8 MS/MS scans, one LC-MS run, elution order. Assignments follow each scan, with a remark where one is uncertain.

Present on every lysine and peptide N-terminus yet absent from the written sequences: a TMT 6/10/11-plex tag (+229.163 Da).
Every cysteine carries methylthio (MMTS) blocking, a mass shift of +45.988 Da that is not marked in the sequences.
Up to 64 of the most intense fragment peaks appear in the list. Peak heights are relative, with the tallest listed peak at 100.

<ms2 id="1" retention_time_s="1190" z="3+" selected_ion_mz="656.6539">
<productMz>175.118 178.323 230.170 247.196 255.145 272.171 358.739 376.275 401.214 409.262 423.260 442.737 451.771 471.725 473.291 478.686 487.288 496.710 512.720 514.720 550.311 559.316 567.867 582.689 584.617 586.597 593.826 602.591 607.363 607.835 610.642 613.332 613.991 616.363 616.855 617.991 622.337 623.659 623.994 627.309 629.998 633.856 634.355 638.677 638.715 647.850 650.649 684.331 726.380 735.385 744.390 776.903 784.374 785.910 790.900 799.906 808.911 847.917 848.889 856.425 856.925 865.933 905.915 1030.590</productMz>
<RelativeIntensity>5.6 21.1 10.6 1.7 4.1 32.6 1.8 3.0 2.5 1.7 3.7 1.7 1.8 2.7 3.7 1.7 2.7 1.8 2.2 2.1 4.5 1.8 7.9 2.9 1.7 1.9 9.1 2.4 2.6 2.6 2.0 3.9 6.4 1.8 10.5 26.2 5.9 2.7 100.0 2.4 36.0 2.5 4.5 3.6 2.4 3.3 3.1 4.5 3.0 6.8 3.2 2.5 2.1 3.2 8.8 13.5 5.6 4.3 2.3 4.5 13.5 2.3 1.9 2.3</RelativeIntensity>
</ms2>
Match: EKEGAGS[Phospho]SGPEEPR, tentative; or EKEGAGSS[Phospho]GPEEPR, tentative
Interpreted peaks for the leading candidate: y1 = 175.118, intact tag = 230.170, y2-NH3 = 255.145, y2 = 272.171, b2^2+ = 358.739, y3 = 401.214, b3^2+ = 423.260, b4^2+ = 451.771, b5^2+ = 487.288, b7-H3PO4^2+ = 550.311, b8-H3PO4^2+ = 593.826, b9-H3PO4^2+ = 622.337, precursor-H3PO4^3+ = 623.994, y5 = 627.309, precursor-H2O^3+ = 650.649, y6 = 684.331, b11-H3PO4^2+ = 735.385, b11^2+ = 784.374, b12-H3PO4^2+ = 799.906, b12^2+ = 848.889, b6 = 1030.590

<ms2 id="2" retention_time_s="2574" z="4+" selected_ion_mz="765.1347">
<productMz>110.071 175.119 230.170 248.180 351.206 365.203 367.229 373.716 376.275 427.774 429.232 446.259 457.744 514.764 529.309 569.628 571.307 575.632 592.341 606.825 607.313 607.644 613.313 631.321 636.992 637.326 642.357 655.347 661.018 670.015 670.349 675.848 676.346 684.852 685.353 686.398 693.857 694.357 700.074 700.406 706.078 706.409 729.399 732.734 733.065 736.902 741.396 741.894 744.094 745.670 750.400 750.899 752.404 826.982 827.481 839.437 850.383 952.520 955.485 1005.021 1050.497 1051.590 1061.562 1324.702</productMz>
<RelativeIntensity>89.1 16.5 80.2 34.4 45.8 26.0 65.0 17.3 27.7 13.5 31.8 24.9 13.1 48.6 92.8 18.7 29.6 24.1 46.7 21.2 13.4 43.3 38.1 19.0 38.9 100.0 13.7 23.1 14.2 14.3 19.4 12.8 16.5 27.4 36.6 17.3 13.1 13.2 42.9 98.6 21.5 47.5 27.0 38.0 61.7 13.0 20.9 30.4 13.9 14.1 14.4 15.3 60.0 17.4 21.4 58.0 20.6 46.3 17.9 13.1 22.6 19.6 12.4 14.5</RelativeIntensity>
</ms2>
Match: HPGAHQGNLASSLHSNAVISPGS[Phospho]PSLGR, firm
Elemental formula: C124[13C]4H207N41[15N]O43P | Calculated monoisotopic mass: 3056.5144 Da | Precursor mass error: -1.5 ppm
Interpreted peaks: imm(H) = 110.071, y1 = 175.119, intact tag = 230.170, b5^2+ = 365.203, b1 = 367.229, b6^2+ = 429.232, b7^2+ = 457.744, b8^2+ = 514.764, y5 = 529.309, b9^2+ = 571.307, b4 = 592.341, b10^2+ = 606.825, b16^3+ = 613.313, b17^3+ = 636.992, y7-H3PO4 = 655.347, b18^3+ = 670.015, b18^3+ iso1 = 670.349, b12-H2O^2+ = 684.852, b12-H2O^2+ iso1 = 685.353, b12^2+ = 693.857, b12^2+ iso1 = 694.357, b5 = 729.399, b13-H2O^2+ = 741.396, b13-H2O^2+ iso1 = 741.894, b13^2+ = 750.400, b13^2+ iso1 = 750.899, y8-H3PO4 = 752.404, y8 = 850.383, y10-H3PO4 = 952.520, y10 = 1050.497, y11-H3PO4 = 1051.590

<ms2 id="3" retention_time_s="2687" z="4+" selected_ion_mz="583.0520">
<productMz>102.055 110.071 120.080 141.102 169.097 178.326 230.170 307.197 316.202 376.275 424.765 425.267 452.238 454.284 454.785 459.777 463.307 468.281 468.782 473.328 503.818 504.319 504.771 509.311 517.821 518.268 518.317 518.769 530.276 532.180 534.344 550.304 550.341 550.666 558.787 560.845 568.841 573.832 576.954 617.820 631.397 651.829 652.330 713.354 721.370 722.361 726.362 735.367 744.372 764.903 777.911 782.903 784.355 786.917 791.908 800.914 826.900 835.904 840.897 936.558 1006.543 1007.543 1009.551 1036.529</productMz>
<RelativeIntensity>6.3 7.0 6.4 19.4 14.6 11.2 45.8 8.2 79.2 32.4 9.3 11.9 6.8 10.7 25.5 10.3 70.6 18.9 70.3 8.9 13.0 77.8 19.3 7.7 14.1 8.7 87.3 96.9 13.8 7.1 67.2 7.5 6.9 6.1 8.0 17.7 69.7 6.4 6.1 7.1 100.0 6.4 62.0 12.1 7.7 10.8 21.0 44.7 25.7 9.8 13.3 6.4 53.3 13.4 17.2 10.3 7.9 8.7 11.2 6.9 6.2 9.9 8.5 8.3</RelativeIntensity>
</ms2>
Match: AGGDCKPTS[Phospho]PSLPASK, good; or AGGDCKPTSPS[Phospho]LPASK, speculative
Elemental formula: C88[13C]12H169N21[15N]3O32PS2 | Calculated monoisotopic mass: 2328.1827 Da | Precursor mass error: -1.6 ppm
Interpreted peaks for the leading candidate: int PA-CO = 141.102, int PA = 169.097, intact tag = 230.170, y4-H2O^2+ = 307.197, y4^2+ = 316.202, y1 = 376.275, y2 = 463.307, b6^2+ = 518.769, b4 = 530.276, y3 = 534.344, b7-NH3^2+ = 558.787, b8^2+ = 617.820, y4 = 631.397, b9-H3PO4^2+ = 652.330, b11-H3PO4^2+ = 744.372, b11-H2O^2+ = 784.355, b12-H3PO4^2+ = 800.914, b12-H2O^2+ = 840.897, b6 = 1036.529

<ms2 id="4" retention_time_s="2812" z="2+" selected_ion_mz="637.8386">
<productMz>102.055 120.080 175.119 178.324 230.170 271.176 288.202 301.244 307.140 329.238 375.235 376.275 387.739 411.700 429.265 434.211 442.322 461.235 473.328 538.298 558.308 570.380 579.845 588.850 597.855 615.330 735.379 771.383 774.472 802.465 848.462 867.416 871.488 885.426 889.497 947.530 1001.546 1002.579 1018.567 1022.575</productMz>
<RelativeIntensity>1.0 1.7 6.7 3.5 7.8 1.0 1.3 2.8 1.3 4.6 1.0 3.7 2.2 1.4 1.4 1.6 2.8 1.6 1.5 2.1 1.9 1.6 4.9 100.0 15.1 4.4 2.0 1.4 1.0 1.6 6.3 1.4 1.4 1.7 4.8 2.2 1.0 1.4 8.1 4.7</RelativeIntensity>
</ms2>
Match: VIQS[Phospho]YSIR, firm
Elemental formula: C51[13C]4H93N13[15N]O18P | Calculated monoisotopic mass: 1273.6634 Da | Precursor mass error: -0.6 ppm
Interpreted peaks: y1 = 175.119, intact tag = 230.170, y2-NH3 = 271.176, y2 = 288.202, a1 = 301.244, b1 = 329.238, y3 = 375.235, b2 = 442.322, y4 = 538.298, b3 = 570.380, precursor-H3PO4^2+ = 588.850, y6-H3PO4 = 735.379, b5-H3PO4 = 802.465, y7-H3PO4 = 848.462, b6-H3PO4 = 889.497, b7-H3PO4 = 1002.579

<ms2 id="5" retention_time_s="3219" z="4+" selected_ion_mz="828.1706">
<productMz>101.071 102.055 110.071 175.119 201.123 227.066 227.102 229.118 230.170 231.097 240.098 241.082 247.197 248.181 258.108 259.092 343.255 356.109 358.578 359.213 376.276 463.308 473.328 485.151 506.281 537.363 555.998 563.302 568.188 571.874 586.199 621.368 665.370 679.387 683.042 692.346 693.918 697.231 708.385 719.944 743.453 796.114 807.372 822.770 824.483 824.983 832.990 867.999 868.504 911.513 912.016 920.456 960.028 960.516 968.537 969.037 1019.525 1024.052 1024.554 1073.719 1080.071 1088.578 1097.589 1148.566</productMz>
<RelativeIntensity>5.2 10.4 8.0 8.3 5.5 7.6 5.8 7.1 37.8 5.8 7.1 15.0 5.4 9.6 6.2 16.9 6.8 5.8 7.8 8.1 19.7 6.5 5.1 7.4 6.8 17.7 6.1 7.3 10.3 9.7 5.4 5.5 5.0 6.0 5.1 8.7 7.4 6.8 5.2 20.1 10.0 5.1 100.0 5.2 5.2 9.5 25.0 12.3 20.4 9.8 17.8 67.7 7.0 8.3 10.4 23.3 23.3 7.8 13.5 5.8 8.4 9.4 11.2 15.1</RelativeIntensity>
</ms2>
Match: EFGEDLVEQNSSYVQDS[Phospho]PSKKR, firm
Elemental formula: C132[13C]12H229N33[15N]3O50P | Calculated monoisotopic mass: 3308.6535 Da | Precursor mass error: -0.0 ppm
Interpreted peaks: imm(Q) = 101.071, imm(E) = 102.055, y1 = 175.119, int DL-CO = 201.123, int DL = 229.118, intact tag = 230.170, int EQ-H2O = 240.098, int EQ = 258.108, y5^3+ = 358.578, b1 = 359.213, b2 = 506.281, y5^2+ = 537.363, b3 = 563.302, y6-H3PO4^2+ = 571.874, b4 = 692.346, b5 = 807.372, y10-H3PO4^2+ = 824.483, y10-H3PO4^2+ iso1 = 824.983, y11-H3PO4^2+ = 867.999, y11-H3PO4^2+ iso1 = 868.504, y12-H3PO4^2+ = 911.513, y12-H3PO4^2+ iso1 = 912.016, b6 = 920.456, y13-H3PO4^2+ = 968.537, y13-H3PO4^2+ iso1 = 969.037, b7 = 1019.525, y5 = 1073.719, b8 = 1148.566

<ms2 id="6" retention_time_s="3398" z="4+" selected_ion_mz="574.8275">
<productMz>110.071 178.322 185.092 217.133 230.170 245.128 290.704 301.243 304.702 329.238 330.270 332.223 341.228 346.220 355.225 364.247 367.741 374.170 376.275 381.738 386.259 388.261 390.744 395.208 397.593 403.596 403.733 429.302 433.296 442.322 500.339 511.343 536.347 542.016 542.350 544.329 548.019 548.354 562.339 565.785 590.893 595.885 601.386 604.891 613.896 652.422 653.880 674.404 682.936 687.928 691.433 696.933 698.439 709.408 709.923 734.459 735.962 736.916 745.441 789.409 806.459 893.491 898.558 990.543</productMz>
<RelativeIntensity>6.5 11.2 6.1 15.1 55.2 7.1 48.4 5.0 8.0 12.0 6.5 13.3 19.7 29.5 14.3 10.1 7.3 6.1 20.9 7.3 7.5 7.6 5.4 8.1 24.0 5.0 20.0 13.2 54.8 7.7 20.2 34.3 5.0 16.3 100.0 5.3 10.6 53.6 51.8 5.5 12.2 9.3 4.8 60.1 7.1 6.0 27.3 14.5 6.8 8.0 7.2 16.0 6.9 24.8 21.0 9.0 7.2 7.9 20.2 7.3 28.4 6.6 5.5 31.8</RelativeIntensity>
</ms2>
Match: VLS[Phospho]PTAAKPSPFEGK, firm
Elemental formula: C94[13C]12H174N20[15N]3O30P | Calculated monoisotopic mass: 2295.2848 Da | Precursor mass error: -1.7 ppm
Interpreted peaks: int PS = 185.092, int PF-CO = 217.133, intact tag = 230.170, int PF = 245.128, a1 = 301.243, b1 = 329.238, int PFE = 374.170, y1 = 376.275, y5^2+ = 403.733, int AK = 429.302, y2 = 433.296, b2 = 442.322, int AAK = 500.339, b3-H3PO4 = 511.343, int KPS = 542.350, y3-H2O = 544.329, y3 = 562.339, int TAAK = 601.386, b8-H3PO4^2+ = 604.891, b8^2+ = 653.880, y8^2+ = 674.404, b10-H3PO4^2+ = 696.933, int PTAAK = 698.439, y4 = 709.408, y9^2+ = 709.923, b10-H2O^2+ = 736.916, y10^2+ = 745.441, b5-H2O = 789.409, y5 = 806.459, y6 = 893.491, y7 = 990.543

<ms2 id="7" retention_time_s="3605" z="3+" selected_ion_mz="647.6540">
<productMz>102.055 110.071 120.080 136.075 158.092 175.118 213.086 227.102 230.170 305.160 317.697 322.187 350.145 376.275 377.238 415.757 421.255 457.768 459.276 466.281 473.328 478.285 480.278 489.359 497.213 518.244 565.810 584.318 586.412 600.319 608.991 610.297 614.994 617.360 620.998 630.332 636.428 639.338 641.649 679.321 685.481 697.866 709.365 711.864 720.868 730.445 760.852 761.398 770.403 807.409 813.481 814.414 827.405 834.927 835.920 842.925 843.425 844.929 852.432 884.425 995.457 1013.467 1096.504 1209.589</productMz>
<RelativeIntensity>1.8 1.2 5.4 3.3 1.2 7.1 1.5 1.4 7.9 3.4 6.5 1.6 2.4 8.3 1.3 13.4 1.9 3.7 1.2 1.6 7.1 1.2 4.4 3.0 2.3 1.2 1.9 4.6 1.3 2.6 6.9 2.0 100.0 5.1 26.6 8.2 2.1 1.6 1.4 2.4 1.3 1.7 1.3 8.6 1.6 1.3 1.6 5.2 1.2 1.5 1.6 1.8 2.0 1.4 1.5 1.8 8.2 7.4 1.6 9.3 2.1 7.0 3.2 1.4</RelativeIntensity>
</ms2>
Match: FTRLT[Phospho]EGNEYVFR, firm
Elemental formula: C82[13C]4H131N21[15N]O27P | Calculated monoisotopic mass: 1939.9396 Da | Precursor mass error: +0.3 ppm
Interpreted peaks: imm(E) = 102.055, imm(F) = 120.080, imm(Y) = 136.075, y1-NH3 = 158.092, y1 = 175.118, intact tag = 230.170, y2-NH3 = 305.160, b3^2+ = 317.697, y2 = 322.187, b1 = 377.238, b5-H3PO4^2+ = 415.757, y3 = 421.255, b2 = 478.285, b6-H3PO4^2+ = 480.278, b8-H3PO4^2+ = 565.810, y4 = 584.318, precursor-H3PO4^3+ = 614.994, b3-NH3 = 617.360, b9-H3PO4^2+ = 630.332, precursor-H2O^3+ = 641.649, b9^2+ = 679.321, b10-H3PO4^2+ = 711.864, b4-NH3 = 730.445, b10^2+ = 760.852, b11-H3PO4^2+ = 761.398, y6 = 827.405, b12-H3PO4^2+ = 834.927, y7 = 884.425, y8-H2O = 995.457, y8 = 1013.467, y9-H3PO4 = 1096.504, y10-H3PO4 = 1209.589

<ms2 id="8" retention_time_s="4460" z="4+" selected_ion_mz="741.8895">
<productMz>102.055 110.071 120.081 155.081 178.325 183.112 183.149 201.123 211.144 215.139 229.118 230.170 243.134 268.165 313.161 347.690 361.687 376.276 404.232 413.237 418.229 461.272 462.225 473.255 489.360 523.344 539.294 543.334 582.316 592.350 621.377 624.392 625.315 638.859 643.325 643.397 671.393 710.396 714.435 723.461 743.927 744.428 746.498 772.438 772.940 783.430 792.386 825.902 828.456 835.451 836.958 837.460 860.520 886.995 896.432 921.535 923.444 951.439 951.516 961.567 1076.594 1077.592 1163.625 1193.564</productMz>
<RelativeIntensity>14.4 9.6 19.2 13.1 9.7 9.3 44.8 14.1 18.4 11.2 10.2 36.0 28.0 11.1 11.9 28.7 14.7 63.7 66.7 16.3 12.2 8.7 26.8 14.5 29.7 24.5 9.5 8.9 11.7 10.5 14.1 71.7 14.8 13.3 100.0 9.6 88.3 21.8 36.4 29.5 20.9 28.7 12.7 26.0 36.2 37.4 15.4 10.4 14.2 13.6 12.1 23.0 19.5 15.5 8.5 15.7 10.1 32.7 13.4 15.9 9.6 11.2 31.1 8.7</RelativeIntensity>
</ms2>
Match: DQST[Phospho]PIIEVEGPLLSDTHVTFK, fair; or DQS[Phospho]TPIIEVEGPLLSDTHVTFK, speculative
Interpreted peaks for the leading candidate: imm(E) = 102.055, imm(H) = 110.071, imm(F) = 120.081, intact tag = 230.170, int GPL = 268.165, y1 = 376.276, b2 = 473.255, y2 = 523.344, y8^2+ = 582.316, y3 = 624.392, y9^2+ = 638.859, b4-H3PO4 = 643.325, y4 = 723.461, y11^2+ = 743.927, y11^2+ iso1 = 744.428, y12^2+ = 772.438, y12^2+ iso1 = 772.940, y13^2+ = 836.958, y13^2+ iso1 = 837.460, y5 = 860.520, a6 = 923.444, b6 = 951.439, y6 = 961.567, y7 = 1076.594, y7 iso1 = 1077.592, y8 = 1163.625, b8 = 1193.564

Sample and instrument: Origin (species): Mus musculus. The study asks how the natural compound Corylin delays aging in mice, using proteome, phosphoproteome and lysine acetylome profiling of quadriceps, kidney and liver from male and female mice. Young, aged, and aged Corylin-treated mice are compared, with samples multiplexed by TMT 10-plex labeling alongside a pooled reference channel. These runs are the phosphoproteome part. Experimental condition: strain: C57BL/6J; material: quadriceps muscle; extract: TiO2 phosphopeptide enrichment (acetyl-lysine flow-through); sex: female; mixed groups: young, aged, aged + Corylin, pooled reference. Proteolysis: trypsin. MS/MS acquired on Orbitrap Fusion Lumos.